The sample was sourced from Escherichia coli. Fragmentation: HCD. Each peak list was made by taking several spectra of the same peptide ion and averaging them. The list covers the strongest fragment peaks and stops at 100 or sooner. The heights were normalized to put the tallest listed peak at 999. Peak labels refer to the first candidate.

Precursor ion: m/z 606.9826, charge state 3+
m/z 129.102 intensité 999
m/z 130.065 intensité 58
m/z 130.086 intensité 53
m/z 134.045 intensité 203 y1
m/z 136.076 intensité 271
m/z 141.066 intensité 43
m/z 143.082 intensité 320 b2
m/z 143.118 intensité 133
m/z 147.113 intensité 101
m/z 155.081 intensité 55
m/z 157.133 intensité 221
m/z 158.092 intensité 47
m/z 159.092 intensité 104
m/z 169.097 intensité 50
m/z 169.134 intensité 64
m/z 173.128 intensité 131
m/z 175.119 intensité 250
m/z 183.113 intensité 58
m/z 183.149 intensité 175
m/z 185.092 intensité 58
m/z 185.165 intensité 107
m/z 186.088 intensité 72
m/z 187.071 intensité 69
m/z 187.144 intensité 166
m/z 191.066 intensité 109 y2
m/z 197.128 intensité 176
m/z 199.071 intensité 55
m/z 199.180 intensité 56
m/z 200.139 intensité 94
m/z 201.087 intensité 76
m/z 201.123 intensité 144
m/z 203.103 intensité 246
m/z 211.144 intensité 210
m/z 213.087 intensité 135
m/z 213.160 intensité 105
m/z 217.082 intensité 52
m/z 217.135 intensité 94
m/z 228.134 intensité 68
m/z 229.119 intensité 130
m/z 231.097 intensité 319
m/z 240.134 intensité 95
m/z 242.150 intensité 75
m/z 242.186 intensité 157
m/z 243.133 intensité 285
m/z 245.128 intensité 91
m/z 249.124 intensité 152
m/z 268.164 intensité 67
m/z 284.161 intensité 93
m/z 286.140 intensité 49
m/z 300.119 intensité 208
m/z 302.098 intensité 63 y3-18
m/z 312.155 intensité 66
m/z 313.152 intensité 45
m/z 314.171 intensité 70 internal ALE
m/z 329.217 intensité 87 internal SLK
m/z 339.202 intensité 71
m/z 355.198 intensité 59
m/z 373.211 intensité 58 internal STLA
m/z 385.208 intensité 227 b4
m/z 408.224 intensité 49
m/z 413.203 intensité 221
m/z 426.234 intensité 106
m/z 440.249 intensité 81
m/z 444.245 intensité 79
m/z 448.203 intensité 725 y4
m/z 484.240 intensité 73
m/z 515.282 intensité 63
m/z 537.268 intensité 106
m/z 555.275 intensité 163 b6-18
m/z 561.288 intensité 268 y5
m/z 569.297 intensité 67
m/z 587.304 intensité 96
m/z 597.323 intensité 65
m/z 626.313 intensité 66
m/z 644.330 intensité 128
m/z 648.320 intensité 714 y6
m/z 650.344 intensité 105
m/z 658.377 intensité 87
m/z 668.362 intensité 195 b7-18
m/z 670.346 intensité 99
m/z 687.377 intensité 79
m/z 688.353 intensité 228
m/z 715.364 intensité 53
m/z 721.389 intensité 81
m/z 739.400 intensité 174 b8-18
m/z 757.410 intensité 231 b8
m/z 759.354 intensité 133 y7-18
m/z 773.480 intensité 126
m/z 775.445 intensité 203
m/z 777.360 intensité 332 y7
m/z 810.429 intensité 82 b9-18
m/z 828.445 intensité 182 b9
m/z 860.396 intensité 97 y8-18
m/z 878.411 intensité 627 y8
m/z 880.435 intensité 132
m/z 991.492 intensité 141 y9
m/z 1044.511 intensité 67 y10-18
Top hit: AALESTLAAITESLKEGD, 0.99
Modified residues: none; Calculated mass: 1817.9258 Da; Bonds covered: 11 of 17; From protein: DNA-binding protein HU-alpha (hupA, P0ACF0); Protein's organism: Escherichia coli; Stretches of unproven order: L3-E4, S5-A8, K15-E16